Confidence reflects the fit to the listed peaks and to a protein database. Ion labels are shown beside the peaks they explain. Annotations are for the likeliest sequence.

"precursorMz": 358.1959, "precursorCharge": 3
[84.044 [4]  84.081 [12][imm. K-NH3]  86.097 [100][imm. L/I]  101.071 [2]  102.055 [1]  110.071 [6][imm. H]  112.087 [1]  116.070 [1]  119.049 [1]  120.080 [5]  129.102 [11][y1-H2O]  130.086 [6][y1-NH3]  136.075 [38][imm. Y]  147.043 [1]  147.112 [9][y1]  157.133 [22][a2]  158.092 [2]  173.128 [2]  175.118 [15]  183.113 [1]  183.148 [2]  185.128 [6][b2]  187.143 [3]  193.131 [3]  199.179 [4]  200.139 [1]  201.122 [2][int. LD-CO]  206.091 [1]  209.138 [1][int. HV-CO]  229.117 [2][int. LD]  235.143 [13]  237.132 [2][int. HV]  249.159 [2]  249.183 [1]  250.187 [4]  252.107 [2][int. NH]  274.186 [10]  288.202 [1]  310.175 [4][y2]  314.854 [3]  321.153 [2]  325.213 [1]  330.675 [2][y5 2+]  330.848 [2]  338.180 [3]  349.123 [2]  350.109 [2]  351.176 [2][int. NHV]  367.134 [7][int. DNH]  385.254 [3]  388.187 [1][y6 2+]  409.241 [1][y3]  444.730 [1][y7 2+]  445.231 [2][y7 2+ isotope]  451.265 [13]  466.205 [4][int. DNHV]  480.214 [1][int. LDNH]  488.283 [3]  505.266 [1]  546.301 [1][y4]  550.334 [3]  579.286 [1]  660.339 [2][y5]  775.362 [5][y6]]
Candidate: LALDNHVYK (confidence 0.99)
Formula: C49H77N13O14; Calculated monoisotopic mass: 1071.5713 Da; Cleavages seen: 7 of 8; Protein's organism: Nitrospira moscoviensis; Neutral mass: 1071.566 Da

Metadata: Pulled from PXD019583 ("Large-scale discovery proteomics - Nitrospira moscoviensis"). The sample under study is from Nitrospira moscoviensis. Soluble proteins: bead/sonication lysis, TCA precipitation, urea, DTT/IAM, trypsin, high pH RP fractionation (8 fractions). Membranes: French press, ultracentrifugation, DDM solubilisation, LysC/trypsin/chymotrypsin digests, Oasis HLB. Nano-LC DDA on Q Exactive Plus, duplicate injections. Conditions of this sample: run type: fraction series; strain: M-1; genome: NZ_CP011801.1; material: cells; medium: NOB mineral salts medium with nitrite; setting: membrane bioreactor, steady state; extract: soluble protein fraction, high pH reversed-phase fractionated; fraction: high pH fraction 3. Protein digestion was performed with trypsin.